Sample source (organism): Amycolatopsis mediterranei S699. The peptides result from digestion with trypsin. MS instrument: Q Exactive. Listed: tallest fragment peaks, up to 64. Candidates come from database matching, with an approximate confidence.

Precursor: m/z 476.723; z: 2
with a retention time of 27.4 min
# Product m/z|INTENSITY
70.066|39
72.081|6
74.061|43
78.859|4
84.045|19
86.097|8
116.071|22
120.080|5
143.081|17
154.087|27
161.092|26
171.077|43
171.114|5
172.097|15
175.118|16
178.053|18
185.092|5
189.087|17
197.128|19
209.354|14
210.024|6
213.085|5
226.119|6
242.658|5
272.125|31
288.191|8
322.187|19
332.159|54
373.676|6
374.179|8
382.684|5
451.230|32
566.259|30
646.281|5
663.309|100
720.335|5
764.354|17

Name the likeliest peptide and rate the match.
STTPDEFR, 99%

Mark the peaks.
663.31 (y_5) | 332.16 (y_5++) | 171.08 (b_2-H2O) | 74.06 (immonium T) | 70.07 (immonium P) | 451.23 (y_3) | 272.13 (b_3-H2O) | 566.26 (y_4) | 161.09 (a_2) | 84.05 (immonium E-H2O) | 322.19 (y_2) | 764.35 (y_6) | 189.09 (b_2) | 175.12 (y_1) | 373.68 (y_6-H2O++) | 185.09 (int. PD-CO) | 120.08 (immonium F) | 646.28 (y_5-NH3) | 213.09 (int. PD) | 382.68 (y_6++)